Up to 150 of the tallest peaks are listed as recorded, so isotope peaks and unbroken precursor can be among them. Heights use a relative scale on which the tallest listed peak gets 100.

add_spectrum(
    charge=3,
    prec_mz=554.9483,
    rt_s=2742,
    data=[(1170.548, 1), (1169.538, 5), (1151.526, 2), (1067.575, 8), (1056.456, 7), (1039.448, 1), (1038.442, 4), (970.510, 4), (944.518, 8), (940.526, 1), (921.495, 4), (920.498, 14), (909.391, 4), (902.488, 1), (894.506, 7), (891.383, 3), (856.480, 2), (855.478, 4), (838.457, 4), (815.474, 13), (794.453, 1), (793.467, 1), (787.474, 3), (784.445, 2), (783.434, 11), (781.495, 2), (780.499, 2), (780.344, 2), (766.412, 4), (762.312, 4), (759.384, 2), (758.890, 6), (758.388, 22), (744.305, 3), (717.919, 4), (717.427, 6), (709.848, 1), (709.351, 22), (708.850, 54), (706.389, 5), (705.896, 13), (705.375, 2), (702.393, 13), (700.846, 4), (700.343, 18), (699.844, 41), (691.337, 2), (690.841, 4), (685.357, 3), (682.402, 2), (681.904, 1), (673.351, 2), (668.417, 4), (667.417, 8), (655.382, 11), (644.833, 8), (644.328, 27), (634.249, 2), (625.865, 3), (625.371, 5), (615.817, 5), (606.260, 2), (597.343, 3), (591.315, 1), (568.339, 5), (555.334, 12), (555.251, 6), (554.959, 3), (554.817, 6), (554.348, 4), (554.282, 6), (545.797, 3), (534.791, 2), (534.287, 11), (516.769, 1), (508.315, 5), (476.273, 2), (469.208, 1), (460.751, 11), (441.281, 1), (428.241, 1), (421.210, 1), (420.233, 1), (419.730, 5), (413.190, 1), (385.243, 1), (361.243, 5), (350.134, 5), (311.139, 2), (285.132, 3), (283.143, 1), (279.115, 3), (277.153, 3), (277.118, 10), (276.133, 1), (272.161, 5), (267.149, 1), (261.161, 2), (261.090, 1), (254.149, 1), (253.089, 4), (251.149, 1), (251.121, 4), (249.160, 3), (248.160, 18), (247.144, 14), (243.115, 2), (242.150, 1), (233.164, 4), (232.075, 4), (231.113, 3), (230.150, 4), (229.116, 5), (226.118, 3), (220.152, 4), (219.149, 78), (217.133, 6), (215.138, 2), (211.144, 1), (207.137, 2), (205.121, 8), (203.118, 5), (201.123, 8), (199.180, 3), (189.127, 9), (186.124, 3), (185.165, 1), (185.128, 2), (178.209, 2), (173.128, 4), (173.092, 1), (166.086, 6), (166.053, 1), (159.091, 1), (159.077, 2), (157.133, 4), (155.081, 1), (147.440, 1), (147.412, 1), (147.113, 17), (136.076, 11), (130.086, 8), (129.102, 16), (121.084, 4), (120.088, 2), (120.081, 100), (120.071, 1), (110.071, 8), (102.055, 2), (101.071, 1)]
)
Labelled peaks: y1+ +K = 147.11, y2+ +T = 248.16, y3+ +L = 361.24, y4+ +F = 508.32, y5+ +F = 655.38, y6+ +Q = 783.43, y7+ +H = 920.50, y7++ = 460.75, y8+ +F = 1067.58, y8++ = 534.29, y9++ +Y = 615.82, y10++ +G = 644.33, y11++ +E = 708.85, y12++ +V = 758.39, b2+ +FV = 247.14, y1-H2O+ = 129.10, y1-NH3+ = 130.09, y2-H2O+ = 230.15, y6-NH3+ = 766.41, y7-H2O+ = 902.49, a2+ = 219.15, internal VE-CO = 201.12, internal LT = 215.14, internal VE = 229.12, internal FL-CO = 233.16, internal FL = 261.16, internal QF = 276.13, internal YF-CO = 283.14, internal FH = 285.13, internal YF = 311.14, internal EGY = 350.13, internal FHQ = 413.19, immonium Q = 101.07, immonium E = 102.06, immonium H = 110.07, immonium F = 120.08, immonium Y = 136.08, immonium F iso1 = 121.08, a2+ iso1 = 220.15, y2+ iso1 = 249.16, y8++ iso1 = 534.79, y10++ iso1 = 644.83, y11++ iso1 = 709.35, y11++ iso2 = 709.85, y12++ iso1 = 758.89, y12++ iso2 = 759.38, y6+ iso1 = 784.45, y7+ iso1 = 921.50
Proposed peptides:
* FVEGYFHQFFLTK	99%
Mods: none; Chemical formula: C84H111N17O19; Backbone bonds with an ion: 12 of 12; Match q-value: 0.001; Neutral mass: 1661.823 Da; Peptide ends: one end was not made by the enzyme

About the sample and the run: Sample conditions: run type: standard; material: synthetic tryptic peptide pool. These are HCD spectra acquired on Orbitrap Fusion ETD. Source: synthetic peptides.